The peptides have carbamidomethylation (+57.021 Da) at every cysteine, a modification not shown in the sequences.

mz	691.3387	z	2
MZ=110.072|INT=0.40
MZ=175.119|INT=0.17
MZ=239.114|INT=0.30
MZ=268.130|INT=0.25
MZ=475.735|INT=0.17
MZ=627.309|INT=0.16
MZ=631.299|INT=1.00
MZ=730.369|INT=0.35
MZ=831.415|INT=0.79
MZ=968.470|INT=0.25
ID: GAPSTHTVPACQR
Estimated probability: 99%
Competing matches: none found
Chemical formula: C56H92N20O19S; Theoretical neutral mass: 1380.6568 Da; Precursor mass error: +4.4 ppm; Backbone bonds with an ion: 6 of 12; Protein: Complement component C7 (C7, A0A9L0TLN0); Protein positions: 905-917; Order not fixed by the main ion series: G1-A2, P3-T5, P9-Q12
Peaks accounted for: 631.299 [y5]; 831.415 [y7]; 110.072 [Imm-H]; 730.369 [y6]; 239.114 [int(TH)]; 968.470 [y8]; 175.119 [y1]; 475.735 [y8-H2O 2+]; 627.309 [y11 2+]

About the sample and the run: Source species: Equus caballus. Synovial fluid from horses with varying osteoarthritis severity was analysed by label-free proteomics, both native and after ProteoMiner depletion. The study aims to find protein markers that stratify osteoarthritis severity. Recorded for this sample: material: synovial fluid; extract: native (no depletion). Cleaved with trypsin. Source instrument: Q Exactive.